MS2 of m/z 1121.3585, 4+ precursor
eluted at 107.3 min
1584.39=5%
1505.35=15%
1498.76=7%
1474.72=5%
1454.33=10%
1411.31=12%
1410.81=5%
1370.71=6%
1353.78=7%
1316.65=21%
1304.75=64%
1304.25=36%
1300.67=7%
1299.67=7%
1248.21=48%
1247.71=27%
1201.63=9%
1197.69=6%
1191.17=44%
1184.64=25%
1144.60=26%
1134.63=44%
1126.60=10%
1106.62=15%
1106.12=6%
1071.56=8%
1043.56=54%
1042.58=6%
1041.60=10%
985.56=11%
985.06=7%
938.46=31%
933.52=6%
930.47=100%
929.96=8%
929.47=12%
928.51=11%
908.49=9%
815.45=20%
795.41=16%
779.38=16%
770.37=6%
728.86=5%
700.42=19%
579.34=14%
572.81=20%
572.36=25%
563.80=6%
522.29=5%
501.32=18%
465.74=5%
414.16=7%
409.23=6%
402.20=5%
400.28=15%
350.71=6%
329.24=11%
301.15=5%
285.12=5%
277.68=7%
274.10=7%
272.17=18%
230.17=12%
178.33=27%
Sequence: [+229.1629]-VATAQDDITGDGTTSNVLIIGELLK[+229.1629]QADLYISEGLHPR (0.99)
Chemical formula: C191[13C]8H327N49[15N]2O65 | Precursor mass error: -0.2 ppm | Share of listed intensity explained: 81% | Bonds covered: 33 of 37 | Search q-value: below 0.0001 | Protein's organism: Homo sapiens | Neutral mass: 4481.405 Da | Order not shown by the fragments: G12-T13, S32-E33, G34-L35, P37-R38
Peaks accounted for: b7 (930.47), y21++ iso1 (1304.75), b8 (1043.56), y20++ iso1 (1248.21), y18++ (1134.63), y19++ (1191.17), y21++ (1304.25), y20++ (1247.71), b9 (1144.60), y10 (1184.64), b4 (572.36), b11 (1316.65), b6 (815.45), b5 (700.42), y2 (272.17), b3 (501.32), y7 (795.41), y17++ iso1 (1106.62), b2 (400.28), y5 (579.34), y23++ iso1 (1411.31), tag ion (230.17), b1 (329.24), y15++ iso1 (985.56), y14++ (928.51), y16++ (1041.60), b9-H2O (1126.60), y24++ (1454.33), y8 (908.49), b10 (1201.63), y9 (1071.56), y22++ (1353.78), y15++ (985.06), y11 iso1 (1300.67), y11 (1299.67), TGD internal (274.10), y13 (1498.76), y3 (409.23), y17++ (1106.12), y12 (1370.71), y23++ (1410.81), TAQ internal (301.15), b13 (1474.72), TSNV internal (402.20)

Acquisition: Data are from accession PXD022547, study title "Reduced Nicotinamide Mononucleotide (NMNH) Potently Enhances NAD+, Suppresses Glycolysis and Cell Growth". Sample species: Homo sapiens. Recorded for this sample: material: cultured cells. Digestion enzyme: trypsin. Peptides were fragmented with HCD and the spectra were recorded on Orbitrap Fusion Lumos.